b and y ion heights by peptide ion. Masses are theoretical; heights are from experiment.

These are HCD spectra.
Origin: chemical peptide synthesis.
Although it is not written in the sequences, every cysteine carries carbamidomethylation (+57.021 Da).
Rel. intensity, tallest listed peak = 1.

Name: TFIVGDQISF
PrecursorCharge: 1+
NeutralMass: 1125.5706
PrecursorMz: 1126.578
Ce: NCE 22
ms2:
- [249.123, 0.030, "b2"]
- [362.207, 0.100, "b3"]
- [366.202, 0.010, "y3"]
- [461.276, 0.100, "b4"]
- [494.261, 0.070, "y4"]
- [518.297, 0.040, "b5"]
- [609.288, 0.020, "y5"]
- [633.324, 0.110, "b6"]
- [666.309, 0.140, "y6"]
- [761.383, 0.500, "b7"]
- [765.378, 0.300, "y7"]
- [874.467, 1.000, "b8"]
- [878.462, 0.120, "y8"]
- [961.499, 0.240, "b9"]

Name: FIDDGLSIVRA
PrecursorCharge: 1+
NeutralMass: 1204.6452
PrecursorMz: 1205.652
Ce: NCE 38
ms2:
- [246.156, 0.050, "y2"]
- [261.160, 0.110, "b2"]
- [345.224, 0.060, "y3"]
- [376.187, 0.110, "b3"]
- [491.214, 0.040, "b4"]
- [545.341, 0.040, "y5"]
- [548.235, 0.110, "b5"]
- [661.319, 0.040, "b6"]
- [715.446, 1.000, "y7"]
- [830.473, 0.300, "y8"]

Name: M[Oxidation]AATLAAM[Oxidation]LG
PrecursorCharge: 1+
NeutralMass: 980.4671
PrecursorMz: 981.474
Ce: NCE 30
ms2:
- [219.080, 0.760, "b2"]
- [290.117, 1.000, "b3"]
- [336.159, 0.230, "y3"]
- [391.165, 0.350, "b4"]
- [407.196, 0.080, "y4"]
- [478.233, 0.060, "y5"]
- [504.249, 0.350, "b5"]
- [575.286, 0.320, "b6"]
- [646.323, 0.320, "b7"]
- [793.358, 0.140, "b8"]
- [906.442, 0.050, "b9"]

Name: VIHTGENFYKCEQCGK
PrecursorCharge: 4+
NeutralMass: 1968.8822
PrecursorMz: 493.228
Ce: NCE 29
ms2:
- [147.113, 0.120, "y1"]
- [204.134, 0.150, "y2"]
- [213.160, 0.040, "b2"]
- [311.137, 0.020, "y5^2"]
- [319.169, 0.080, "b6^2"]
- [350.219, 0.200, "b3"]
- [358.157, 0.020, "y8^3"]
- [364.165, 0.270, "y3"]
- [376.190, 0.080, "b7^2"]
- [391.152, 0.060, "y6^2"]
- [407.179, 0.100, "y9^3"]
- [451.266, 0.060, "b4"]
- [455.199, 0.510, "y7^2"]
- [492.223, 0.130, "y4"]
- [508.288, 0.070, "b5"]
- [536.731, 1.000, "y8^2"]
- [586.584, 0.170, "y14^3"]
- [595.304, 0.020, "b10^2"]
- [610.265, 0.450, "y9^2"]
- [621.266, 0.150, "y5"]
- [624.279, 0.120, "y15^3"]
- [637.330, 0.280, "b6"]
- [667.287, 0.220, "y10^2"]
- [731.808, 0.040, "y11^2"]
- [739.840, 0.060, "b12^2"]
- [751.373, 0.360, "b7"]
- [760.319, 0.050, "y12^2"]
- [781.297, 0.530, "y6"]
- [810.843, 0.160, "y13^2"]
- [898.442, 0.040, "b8"]
- [909.392, 0.110, "y7"]
- [1072.455, 0.030, "y8"]

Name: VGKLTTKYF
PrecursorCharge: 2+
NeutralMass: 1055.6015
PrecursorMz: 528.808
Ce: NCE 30
ms2:
- [157.097, 0.120, "b2"]
- [166.086, 0.370, "y1"]
- [285.192, 0.360, "b3"]
- [329.150, 0.770, "y2"]
- [364.737, 0.130, "b7^2"]
- [398.276, 0.690, "b4"]
- [446.269, 0.730, "b8^2"]
- [450.763, 0.710, "y7^2"]
- [457.245, 0.250, "y3"]
- [479.274, 1.000, "y8^2"]
- [499.324, 0.180, "b5"]
- [558.292, 0.210, "y4"]
- [600.372, 0.220, "b6"]
- [659.340, 0.650, "y5"]
- [728.466, 0.470, "b7"]
- [772.424, 0.650, "y6"]
- [891.530, 0.170, "b8"]
- [900.519, 0.110, "y7"]
- [957.540, 0.230, "y8"]

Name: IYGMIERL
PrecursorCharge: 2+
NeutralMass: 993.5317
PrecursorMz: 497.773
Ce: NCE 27
ms2:
- [277.155, 0.100, "b2"]
- [288.203, 0.020, "y2"]
- [334.176, 0.070, "b3"]
- [417.246, 0.050, "y3"]
- [441.231, 0.030, "y7^2"]
- [530.330, 0.110, "y4"]
- [661.370, 0.060, "y5"]
- [718.392, 1.000, "y6"]
- [881.455, 0.350, "y7"]

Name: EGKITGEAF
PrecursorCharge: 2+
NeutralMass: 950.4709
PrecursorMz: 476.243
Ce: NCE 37
ms2:
- [166.086, 1.000, "y1"]
- [187.071, 0.070, "b2"]
- [237.123, 0.210, "y2"]
- [315.166, 0.040, "b3"]
- [428.250, 0.050, "b4"]
- [529.298, 0.030, "b5"]
- [586.320, 0.020, "b6"]
- [715.362, 0.040, "b7"]
- [786.399, 0.020, "b8"]

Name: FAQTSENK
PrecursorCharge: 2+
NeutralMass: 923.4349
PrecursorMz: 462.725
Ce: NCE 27
ms2:
- [147.113, 0.110, "y1"]
- [219.113, 0.550, "b2"]
- [261.156, 0.190, "y2"]
- [347.171, 0.070, "b3"]
- [353.672, 0.150, "y6^2"]
- [390.198, 0.050, "y3"]
- [477.230, 0.180, "y4"]
- [578.278, 0.720, "y5"]
- [706.337, 1.000, "y6"]
- [777.374, 0.630, "y7"]